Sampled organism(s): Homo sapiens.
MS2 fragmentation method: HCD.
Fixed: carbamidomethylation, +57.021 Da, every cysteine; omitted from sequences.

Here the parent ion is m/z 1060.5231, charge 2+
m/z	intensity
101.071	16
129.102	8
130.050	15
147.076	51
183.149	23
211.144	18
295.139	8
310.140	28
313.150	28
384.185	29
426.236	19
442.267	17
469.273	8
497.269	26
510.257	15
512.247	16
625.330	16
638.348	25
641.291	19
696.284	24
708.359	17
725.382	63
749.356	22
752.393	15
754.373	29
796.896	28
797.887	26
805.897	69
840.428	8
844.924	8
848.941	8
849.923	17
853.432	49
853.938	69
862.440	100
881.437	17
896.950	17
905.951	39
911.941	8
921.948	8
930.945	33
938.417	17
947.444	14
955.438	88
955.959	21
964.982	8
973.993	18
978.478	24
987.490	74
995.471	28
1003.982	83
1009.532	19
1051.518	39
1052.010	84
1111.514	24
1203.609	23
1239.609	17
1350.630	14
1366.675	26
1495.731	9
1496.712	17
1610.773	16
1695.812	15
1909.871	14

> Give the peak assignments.
immonium Q at 101.071, y1-NH3 at 130.050, y1 at 147.076, a2 at 183.149, b2 at 211.144, internal PSQ-H2O at 295.139, y2 at 310.140, internal PSQ at 313.150, internal PSQA at 384.185, b4 at 426.236, a5 at 469.273, b5 at 497.269, y4 at 510.257, internal PSQAQ at 512.247, b6 at 625.330, y5 at 638.348, internal PSQAQE at 641.291, y6 at 752.393, b7 at 754.373, b14-H2O^2+ at 796.896, b14^2+ at 805.897, b15-H2O^2+ at 853.432, b15-H2O^2+ iso1 at 853.938, b15^2+ at 862.440, y7 at 881.437, b16-H2O^2+ at 896.950, b16^2+ at 905.951, y15^2+ at 911.941, b17-H2O^2+ at 978.478, b17^2+ at 987.490, y17-NH3^2+ at 995.471, y17^2+ at 1003.982, y8 at 1009.532, precursor-H2O^2+ at 1051.518, precursor-NH3^2+ at 1052.010, b10 at 1111.514, y10 at 1203.609, b11 at 1239.609, b12-H2O at 1350.630, y11 at 1366.675, y12 at 1495.731

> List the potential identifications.
IPSQAQEYGHKENKISYQ, probability 0.99

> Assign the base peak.
Ion: b15^2+. m/z: 862.440. Corresponds to the first 15 residues (IPSQAQEYGHKENKI), charge 2+.

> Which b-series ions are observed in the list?
b2, b4, b5, b6, b7, b10, b11, b14, b15, b16 and b17.

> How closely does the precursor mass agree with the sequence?
We calculate m/z 1060.5240, so the error is -0.8 ppm.